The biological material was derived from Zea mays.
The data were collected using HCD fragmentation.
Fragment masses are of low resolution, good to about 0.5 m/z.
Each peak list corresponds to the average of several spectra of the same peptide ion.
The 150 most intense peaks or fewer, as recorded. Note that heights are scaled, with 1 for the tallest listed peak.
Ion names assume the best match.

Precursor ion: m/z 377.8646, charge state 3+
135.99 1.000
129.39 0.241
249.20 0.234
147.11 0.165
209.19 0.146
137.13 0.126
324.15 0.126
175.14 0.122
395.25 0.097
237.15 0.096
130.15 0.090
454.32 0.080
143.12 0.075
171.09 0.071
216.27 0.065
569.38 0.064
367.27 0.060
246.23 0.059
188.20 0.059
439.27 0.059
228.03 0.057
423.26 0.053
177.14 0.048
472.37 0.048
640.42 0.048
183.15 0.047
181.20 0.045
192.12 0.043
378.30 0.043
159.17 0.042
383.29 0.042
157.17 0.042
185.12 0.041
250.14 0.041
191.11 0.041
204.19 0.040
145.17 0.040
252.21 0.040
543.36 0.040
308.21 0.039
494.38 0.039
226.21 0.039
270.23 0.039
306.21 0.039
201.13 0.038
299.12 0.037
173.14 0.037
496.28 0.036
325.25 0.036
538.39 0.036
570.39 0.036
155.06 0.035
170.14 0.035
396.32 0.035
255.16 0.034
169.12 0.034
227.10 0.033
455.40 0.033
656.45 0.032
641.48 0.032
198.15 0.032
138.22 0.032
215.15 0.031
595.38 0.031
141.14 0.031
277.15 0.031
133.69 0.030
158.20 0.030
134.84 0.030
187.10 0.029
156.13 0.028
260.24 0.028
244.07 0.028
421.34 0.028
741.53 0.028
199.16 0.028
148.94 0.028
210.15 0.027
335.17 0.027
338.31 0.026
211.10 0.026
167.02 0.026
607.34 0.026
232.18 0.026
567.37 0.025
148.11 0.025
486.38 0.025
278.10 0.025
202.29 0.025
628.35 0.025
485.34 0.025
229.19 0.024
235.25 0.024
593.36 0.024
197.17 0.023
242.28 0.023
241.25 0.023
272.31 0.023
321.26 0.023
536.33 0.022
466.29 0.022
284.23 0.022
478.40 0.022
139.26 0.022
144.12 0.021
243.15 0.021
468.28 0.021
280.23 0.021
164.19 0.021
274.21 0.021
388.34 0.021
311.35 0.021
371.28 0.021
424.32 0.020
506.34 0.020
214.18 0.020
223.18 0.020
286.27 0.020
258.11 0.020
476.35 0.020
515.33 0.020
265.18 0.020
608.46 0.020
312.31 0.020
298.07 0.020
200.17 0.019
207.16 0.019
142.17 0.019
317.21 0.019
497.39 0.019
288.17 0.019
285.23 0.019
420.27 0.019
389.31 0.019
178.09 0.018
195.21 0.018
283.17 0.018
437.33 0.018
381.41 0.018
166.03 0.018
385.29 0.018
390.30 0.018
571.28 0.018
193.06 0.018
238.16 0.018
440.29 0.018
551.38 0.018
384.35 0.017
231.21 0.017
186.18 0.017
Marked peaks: 147.11 -> y1 | 246.23 -> y2 | 383.29 -> y3 | 454.32 -> y4 | 569.38 -> y5 | 640.42 -> y6 | 277.15 -> b2 | 249.20 -> a2 | 135.99 -> Y immonium | 455.40 -> y4 13C
Best candidate: YINTADAHVK
Chance of being right: 0.99
Other candidates: n/a
Matched intensity: 26%; Backbone bonds with an ion: 7 of 9